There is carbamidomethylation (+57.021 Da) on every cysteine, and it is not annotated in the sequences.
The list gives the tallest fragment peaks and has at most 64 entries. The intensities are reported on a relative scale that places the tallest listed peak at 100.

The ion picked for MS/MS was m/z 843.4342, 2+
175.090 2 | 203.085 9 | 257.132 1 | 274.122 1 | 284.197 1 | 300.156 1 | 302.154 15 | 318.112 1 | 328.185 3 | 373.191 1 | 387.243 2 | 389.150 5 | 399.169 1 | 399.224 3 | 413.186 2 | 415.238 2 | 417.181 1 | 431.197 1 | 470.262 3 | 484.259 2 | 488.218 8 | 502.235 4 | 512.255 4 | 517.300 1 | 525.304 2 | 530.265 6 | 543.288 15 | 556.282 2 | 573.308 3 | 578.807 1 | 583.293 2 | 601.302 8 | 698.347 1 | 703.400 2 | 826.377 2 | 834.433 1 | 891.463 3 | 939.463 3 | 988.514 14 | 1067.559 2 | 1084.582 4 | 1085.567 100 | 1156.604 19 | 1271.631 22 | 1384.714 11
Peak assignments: 517.300 is y4, 703.400 is y6 +SV, 834.433 is y7 +M, 891.463 is y8 +G, 988.514 is y9 +P, 1085.567 is y10 +P, 543.288 is y10++, 1156.604 is y11 +A, 578.807 is y11++, 1271.631 is y12 +D, 1384.714 is y13 +L, 203.085 is b2 +MA, 302.154 is b3 +V, 415.238 is b4 +L, 530.265 is b5 +D, 601.302 is b6 +A, 1067.559 is y10-H2O, 512.255 is b5-H2O, 583.293 is b6-H2O, 175.090 is a2, 387.243 is a4, 573.308 is a6, 284.197 is int. AVL, 300.156 is int. LDA, 328.185 is int. VLD, 399.224 is int. AVLD, 470.262 is int. VQ[+0.9840]QI
What it could be:
- MAVLDAPPGMSVQ[+0.9840]QIK | possible
- MAVLDAPPGMSVQQ[+0.9840]IK | possible
The fragments leave the site open.
Species: Ferrimicrobium acidiphilum

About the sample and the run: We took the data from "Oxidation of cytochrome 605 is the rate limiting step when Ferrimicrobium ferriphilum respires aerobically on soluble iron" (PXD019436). Material from Ferrimicrobium acidiphilum DSM 19497 was analysed. Sample details: strain: DSM 19497; material: cells. Protein digestion was performed with trypsin. For these measurements the instrument was Orbitrap Fusion and fragmentation was done by HCD.